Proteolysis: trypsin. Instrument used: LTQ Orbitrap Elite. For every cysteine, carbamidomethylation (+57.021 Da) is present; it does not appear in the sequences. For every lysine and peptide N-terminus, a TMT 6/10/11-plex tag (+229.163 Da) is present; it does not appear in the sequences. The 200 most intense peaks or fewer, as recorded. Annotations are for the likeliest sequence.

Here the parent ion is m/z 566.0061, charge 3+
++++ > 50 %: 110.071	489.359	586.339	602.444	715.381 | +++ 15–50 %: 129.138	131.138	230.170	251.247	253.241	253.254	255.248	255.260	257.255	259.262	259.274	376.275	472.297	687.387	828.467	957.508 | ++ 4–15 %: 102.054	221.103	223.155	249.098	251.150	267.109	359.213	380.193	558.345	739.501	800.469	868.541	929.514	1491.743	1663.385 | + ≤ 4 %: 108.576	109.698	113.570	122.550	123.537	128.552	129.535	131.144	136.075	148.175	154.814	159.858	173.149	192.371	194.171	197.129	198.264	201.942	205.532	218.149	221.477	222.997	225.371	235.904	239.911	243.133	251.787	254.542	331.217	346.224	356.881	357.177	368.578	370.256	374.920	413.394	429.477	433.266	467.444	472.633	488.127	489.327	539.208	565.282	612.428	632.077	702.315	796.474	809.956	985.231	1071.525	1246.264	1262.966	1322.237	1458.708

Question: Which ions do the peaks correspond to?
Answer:
715.38,b4
110.07,imm. H
489.36,y2
586.34,b3
602.44,y3
957.51,b6
376.28,y1
687.39,a4
230.17,cleaved tag
828.47,b5
472.30,b2
131.14,reporter
129.14,reporter
102.05,imm. E
359.21,b1
223.16,internal-HL-CO
800.47,a5
929.51,a6
558.35,a3
249.10,internal-EH-H2O
267.11,internal-EH
739.50,y4
251.15,internal-HL
868.54,y5
380.19,internal-LEH
370.26,y4^2
243.13,internal-EL
357.18,internal-LNE
331.22,a1
131.14,reporter

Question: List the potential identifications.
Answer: ELNELEHLLK
Probability correct: 99%
Could also be: none

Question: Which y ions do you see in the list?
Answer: y1, y2, y3, y4 and y5.

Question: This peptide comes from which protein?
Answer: Uncharacterized protein (MGAL_10B079469, A0A8B6F4P3), residues 35 to 44 (other genes whose proteins hold it: 1).